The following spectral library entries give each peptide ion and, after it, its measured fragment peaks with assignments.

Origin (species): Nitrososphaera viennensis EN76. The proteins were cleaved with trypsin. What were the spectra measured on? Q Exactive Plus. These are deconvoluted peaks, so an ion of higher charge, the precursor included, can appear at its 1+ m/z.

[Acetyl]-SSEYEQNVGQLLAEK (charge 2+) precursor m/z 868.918
#1 m=120.081 i=3
#2 m=129.102 i=24 = y1-H2O
#3 m=130.086 i=21 = y1-NH3
#4 m=136.076 i=41 = imm Y
#5 m=147.113 i=49 = y1
#6 m=181.060 i=5
#7 m=186.087 i=6 = int. GQ
#8 m=189.087 i=3 = a2
#9 m=189.272 i=2
#10 m=199.071 i=59 = b2-H2O
#11 m=202.082 i=17
#12 m=212.099 i=2
#13 m=217.081 i=41 = b2
#14 m=243.109 i=3 = int. QN
#15 m=258.110 i=4 = int. EQ
#16 m=258.145 i=17 = y2-H2O
#17 m=265.118 i=6 = int. EY-CO
#18 m=274.242 i=2
#19 m=276.156 i=22 = y2
#20 m=293.113 i=27 = int. EY
#21 m=299.171 i=7 = int. GQL
#22 m=301.150 i=6
#23 m=310.103 i=25
#24 m=318.130 i=7 = a3
#25 m=328.114 i=68 = b3-H2O
#26 m=346.086 i=3
#27 m=346.125 i=91 = b3
#28 m=347.192 i=76 = y3
#29 m=356.416 i=3
#30 m=380.144 i=7 = int. SEY
#31 m=421.172 i=9 = int. YEQ
#32 m=460.278 i=36 = y4
#33 m=471.213 i=4
#34 m=473.169 i=3
#35 m=481.192 i=5 = a4
#36 m=509.188 i=39 = b4
#37 m=510.230 i=3
#38 m=535.206 i=4
#39 m=573.362 i=18 = y5
#40 m=585.338 i=4
#41 m=638.235 i=7 = b5
#42 m=662.282 i=20
#43 m=664.280 i=13
#44 m=701.414 i=5 = y6
#45 m=758.444 i=100 = y7
#46 m=857.508 i=25 = y8
#47 m=880.330 i=6 = b7
#48 m=971.552 i=45 = y9
#49 m=979.398 i=25 = b8
#50 m=1082.584 i=19 = y10-NH3
#51 m=1099.611 i=23 = y10
#52 m=1211.659 i=3
#53 m=1228.660 i=31 = y11
#54 m=1391.683 i=3
#55 m=1392.722 i=3
Estimated confidence: very high, 99%

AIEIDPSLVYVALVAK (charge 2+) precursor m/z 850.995
#1 m=120.081 i=2
#2 m=129.102 i=5 = y1-H2O
#3 m=136.076 i=3 = imm Y
#4 m=149.984 i=1
#5 m=157.134 i=100 = a2
#6 m=185.092 i=3 = int. PS
#7 m=185.128 i=99 = b2
#8 m=197.128 i=14
#9 m=200.141 i=2 = y2-H2O
#10 m=201.123 i=3 = y2-NH3
#11 m=215.139 i=14 = int. IE-CO
#12 m=218.150 i=4 = y2
#13 m=223.131 i=3
#14 m=225.123 i=15 = int. IE-H2O
#15 m=234.146 i=2
#16 m=243.134 i=5 = int. IE
#17 m=271.138 i=2
#18 m=280.165 i=2
#19 m=286.177 i=4 = a3
#20 m=314.171 i=70 = b3
#21 m=314.206 i=1
#22 m=340.150 i=18 = int. EID-H2O
#23 m=358.024 i=2
#24 m=358.161 i=10 = int. EID
#25 m=397.243 i=3 = int. PSLV
#26 m=427.258 i=2 = b4
#27 m=501.342 i=6 = y5
#28 m=542.283 i=3 = b5
#29 m=560.304 i=3
#30 m=659.374 i=2 = int. PSLVYV
#31 m=675.334 i=2
#32 m=730.413 i=10
#33 m=763.470 i=19 = y7
#34 m=774.416 i=5
#35 m=843.497 i=5
#36 m=845.430 i=4
#37 m=862.541 i=7 = y8
#38 m=914.536 i=3
#39 m=975.602 i=2
#40 m=1159.702 i=43 = y11
#41 m=1179.334 i=2
#42 m=1274.729 i=36 = y12
#43 m=1379.397 i=2
#44 m=1387.847 i=4
#45 m=1388.825 i=4
Estimated confidence: very high, 99%

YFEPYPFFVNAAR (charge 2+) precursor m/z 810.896
#1 m=120.081 i=14 = imm F
#2 m=136.076 i=48 = imm Y
#3 m=175.119 i=4 = y1
#4 m=209.092 i=3 = int. EP-H2O
#5 m=217.133 i=6 = int. PF-CO
#6 m=227.102 i=1 = int. EP
#7 m=233.128 i=27 = int. PY-CO
#8 m=245.128 i=5 = int. PF
#9 m=261.123 i=15 = int. PY
#10 m=277.118 i=7 = int. FE
#11 m=283.144 i=74 = a2
#12 m=311.139 i=34 = b2
#13 m=317.193 i=1 = y3
#14 m=374.172 i=1 = int. FEP
#15 m=380.197 i=1
#16 m=392.196 i=3 = int. PFF
#17 m=431.235 i=6 = y4
#18 m=440.180 i=7 = b3
#19 m=530.304 i=8 = y5
#20 m=558.225 i=2
#21 m=588.281 i=1
#22 m=677.372 i=17 = y6
#23 m=824.438 i=10 = y7
#24 m=904.468 i=2 = y8-NH3
#25 m=921.494 i=100 = y8
#26 m=1084.558 i=12 = y9
#27 m=1181.610 i=83 = y10
#28 m=1292.637 i=3 = y11-H2O
#29 m=1310.645 i=12 = y11
Estimated confidence: very high, 99%